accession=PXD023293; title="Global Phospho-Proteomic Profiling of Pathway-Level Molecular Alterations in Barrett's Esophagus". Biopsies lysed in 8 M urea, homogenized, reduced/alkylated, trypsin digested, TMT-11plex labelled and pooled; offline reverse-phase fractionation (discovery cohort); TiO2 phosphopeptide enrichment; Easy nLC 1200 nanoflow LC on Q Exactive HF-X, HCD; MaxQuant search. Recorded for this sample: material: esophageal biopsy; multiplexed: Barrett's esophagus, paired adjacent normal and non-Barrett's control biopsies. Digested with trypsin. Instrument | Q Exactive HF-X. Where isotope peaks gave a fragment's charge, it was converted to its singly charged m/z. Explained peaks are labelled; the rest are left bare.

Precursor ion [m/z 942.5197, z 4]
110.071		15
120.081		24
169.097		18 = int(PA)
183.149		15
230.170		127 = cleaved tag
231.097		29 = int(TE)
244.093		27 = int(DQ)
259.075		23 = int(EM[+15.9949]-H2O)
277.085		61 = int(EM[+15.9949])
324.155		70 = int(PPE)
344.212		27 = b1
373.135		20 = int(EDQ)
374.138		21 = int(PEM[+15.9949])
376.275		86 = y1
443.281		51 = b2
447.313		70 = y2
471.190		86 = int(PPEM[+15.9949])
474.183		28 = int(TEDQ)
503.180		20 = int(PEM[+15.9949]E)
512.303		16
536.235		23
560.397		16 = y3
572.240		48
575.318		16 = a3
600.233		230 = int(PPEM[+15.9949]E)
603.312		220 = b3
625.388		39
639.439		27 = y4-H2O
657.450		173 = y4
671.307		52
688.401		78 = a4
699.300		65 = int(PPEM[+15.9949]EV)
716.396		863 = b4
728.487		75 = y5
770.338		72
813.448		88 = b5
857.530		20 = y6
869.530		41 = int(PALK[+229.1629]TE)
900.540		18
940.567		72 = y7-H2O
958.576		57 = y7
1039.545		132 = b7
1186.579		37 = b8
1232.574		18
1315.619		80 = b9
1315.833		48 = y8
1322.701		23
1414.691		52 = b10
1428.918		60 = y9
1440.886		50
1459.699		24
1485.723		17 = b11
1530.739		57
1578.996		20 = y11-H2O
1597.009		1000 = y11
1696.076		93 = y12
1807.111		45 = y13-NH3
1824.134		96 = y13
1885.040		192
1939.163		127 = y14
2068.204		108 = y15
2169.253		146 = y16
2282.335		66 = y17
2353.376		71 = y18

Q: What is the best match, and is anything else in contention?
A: [+229.1629]-NVC[+57.0215]LPPEM[+15.9949]EVALTEDQVPALK[+229.1629]TEAPLAK[+229.1629] (99%)

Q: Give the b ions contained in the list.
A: b1, b2, b3, b4, b5, b7, b8, b9, b10 and b11.

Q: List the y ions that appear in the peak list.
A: y1, y2, y3, y4, y5, y6, y7, y8, y9, y11, y12, y13, y14, y15, y16, y17 and y18.

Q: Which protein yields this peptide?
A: Microtubule-associated protein 4 (MAP4, P27816), residues 533 to 560.